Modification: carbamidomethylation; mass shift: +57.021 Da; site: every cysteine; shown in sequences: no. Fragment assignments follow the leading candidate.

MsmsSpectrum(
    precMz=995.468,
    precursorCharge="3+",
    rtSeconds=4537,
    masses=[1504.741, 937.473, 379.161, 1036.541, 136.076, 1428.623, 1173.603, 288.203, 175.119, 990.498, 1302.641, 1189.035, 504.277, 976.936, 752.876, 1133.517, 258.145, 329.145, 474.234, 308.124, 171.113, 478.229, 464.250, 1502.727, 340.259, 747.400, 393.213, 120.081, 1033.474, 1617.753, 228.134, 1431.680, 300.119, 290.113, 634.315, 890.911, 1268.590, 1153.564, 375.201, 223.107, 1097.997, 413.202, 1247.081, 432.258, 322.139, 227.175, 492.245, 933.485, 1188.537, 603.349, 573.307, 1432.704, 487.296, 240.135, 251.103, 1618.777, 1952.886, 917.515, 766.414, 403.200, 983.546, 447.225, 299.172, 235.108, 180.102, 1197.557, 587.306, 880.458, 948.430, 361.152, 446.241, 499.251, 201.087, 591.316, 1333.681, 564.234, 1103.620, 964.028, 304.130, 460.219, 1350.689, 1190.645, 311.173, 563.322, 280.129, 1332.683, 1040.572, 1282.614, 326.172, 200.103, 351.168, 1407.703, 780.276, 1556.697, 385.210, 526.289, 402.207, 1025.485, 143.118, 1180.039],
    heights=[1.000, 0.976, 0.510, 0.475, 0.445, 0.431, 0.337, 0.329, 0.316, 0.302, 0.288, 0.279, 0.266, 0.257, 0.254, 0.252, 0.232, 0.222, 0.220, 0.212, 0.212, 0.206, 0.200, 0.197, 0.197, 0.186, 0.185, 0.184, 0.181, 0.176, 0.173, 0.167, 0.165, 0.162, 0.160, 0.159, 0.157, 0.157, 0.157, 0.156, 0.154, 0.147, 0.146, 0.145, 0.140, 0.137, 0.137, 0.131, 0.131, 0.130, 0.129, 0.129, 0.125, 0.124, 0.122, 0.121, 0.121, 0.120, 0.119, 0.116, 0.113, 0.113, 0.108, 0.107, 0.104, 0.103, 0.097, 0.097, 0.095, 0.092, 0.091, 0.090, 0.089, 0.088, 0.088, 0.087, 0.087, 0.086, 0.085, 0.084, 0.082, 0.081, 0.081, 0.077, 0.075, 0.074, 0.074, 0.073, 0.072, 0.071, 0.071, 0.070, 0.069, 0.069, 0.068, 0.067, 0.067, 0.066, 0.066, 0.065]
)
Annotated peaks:
m/z 175.119: y1 +R
m/z 288.203: y2 +L
m/z 504.277: y4 +SE
m/z 603.349: y5 +V
m/z 766.414: y6 +Y
m/z 880.458: y7 +N
m/z 937.473: y8 +G
m/z 1036.541: y9 +V
m/z 1173.603: y10 +H
m/z 587.306: y10^2
m/z 1302.641: y11 +E
m/z 1431.680: y12 +E
m/z 1502.727: y13 +A
m/z 1617.753: y14 +D
m/z 890.911: y15^2 +Y
m/z 948.430: y16^2 +D
m/z 1952.886: y17 +G
m/z 976.936: y17^2
m/z 1033.474: y18^2 +L
m/z 1097.997: y19^2 +E
m/z 1133.517: y20^2 +A
m/z 1197.557: y21^2 +Q
m/z 1247.081: y22^2 +V
m/z 1282.614: y23^2 +A
m/z 171.113: b2 +LG
m/z 258.145: b3 +S
m/z 492.245: b5 +YA
m/z 591.316: b6 +V
m/z 375.201: y6-NH3^2
m/z 1188.537: y21-H2O^2
m/z 1189.035: y21-NH3^2
m/z 240.135: b3-H2O
m/z 403.200: b4-H2O
m/z 474.234: b5-H2O
m/z 573.307: b6-H2O
m/z 143.118: a2
m/z 464.250: a5
m/z 563.322: a6
m/z 200.103: QA internal
m/z 201.087: AE internal
m/z 223.107: SY-CO internal
m/z 228.134: VQ internal
m/z 235.108: YA internal
m/z 251.103: SY internal
m/z 290.113: GSY-H2O internal
m/z 299.172: AVQ internal
m/z 304.130: SYA-H2O internal
m/z 308.124: GSY internal
m/z 322.139: SYA internal
m/z 329.145: QAE internal
m/z 379.161: GSYA internal
m/z 136.076: imm Y
Sequence: LGSYAVQAELGDYDAEEHVGNYVSELR [confident, 99%]
Chemical formula: C130H194N34O47 | Calculated mass: 2983.3836 Da | Share of listed intensity explained: 60% | Protein: Band 4.1-like protein 1 (EPB41L1, Q9H4G0) | Residues: 215-241 | Neutral mass: 2983.382 Da | Order not shown by the fragments: L1-G2, S24-E25

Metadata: Source organism: Homo sapiens. Sample details: clinical group: histologically normal; time: adult; material: frontal cortex; extract: basic reversed-phase peptide fractionation; method: basic reversed-phase fractionation, LTQ Orbitrap Elite; fraction: 06. Fragmentation technique: HCD.